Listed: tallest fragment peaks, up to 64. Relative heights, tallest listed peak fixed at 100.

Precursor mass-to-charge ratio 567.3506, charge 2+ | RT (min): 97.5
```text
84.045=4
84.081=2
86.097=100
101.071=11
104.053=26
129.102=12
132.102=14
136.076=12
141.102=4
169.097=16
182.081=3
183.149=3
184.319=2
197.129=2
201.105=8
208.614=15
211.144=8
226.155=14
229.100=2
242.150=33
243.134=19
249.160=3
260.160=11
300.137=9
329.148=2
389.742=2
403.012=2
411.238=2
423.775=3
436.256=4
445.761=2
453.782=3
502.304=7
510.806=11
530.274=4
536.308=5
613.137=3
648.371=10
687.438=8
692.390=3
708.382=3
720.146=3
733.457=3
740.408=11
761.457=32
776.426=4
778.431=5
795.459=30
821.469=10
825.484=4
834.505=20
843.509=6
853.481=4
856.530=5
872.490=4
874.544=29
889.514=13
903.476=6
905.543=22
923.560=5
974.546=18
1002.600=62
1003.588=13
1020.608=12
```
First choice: IPKPPDLLQL
Confidence: confident
Modifications: none | Formula: C54H92N12O14 | Monoisotopic mass: 1132.6856 Da | Error: +0.9 ppm | Explained intensity: 64% | Taxon: Homo sapiens | Measured neutral mass: 1132.687 Da
Fragment assignments: 132.102 y1, 260.160 y2, 795.459 y7, 923.560 y8, 1020.608 y9, 510.806 y9^2, 211.144 b2, 648.371 b6, 761.457 b7, 874.544 b8, 1002.600 b9, 242.150 y2-18, 243.134 y2-17, 778.431 y7-17, 905.543 y8-18, 1003.588 y9-17, 856.530 b8-18, 183.149 a2, 733.457 a7, 226.155 int. PK, 536.308 int. PPDLL, 84.045 Imm-Q-17, 84.081 Imm-K-17, 86.097 Imm-L/I, 101.071 Imm-Q

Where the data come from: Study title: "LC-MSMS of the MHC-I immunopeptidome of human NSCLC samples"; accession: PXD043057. Material from Homo sapiens was analysed. Recorded for this sample: material: lung tumor tissue; clinical group: non-small cell lung carcinoma; extract: MHC class I immunoprecipitation (W6/32), eluted peptides. No digest: the peptides were measured without adding a protease. Instrument for these spectra: orbitrap.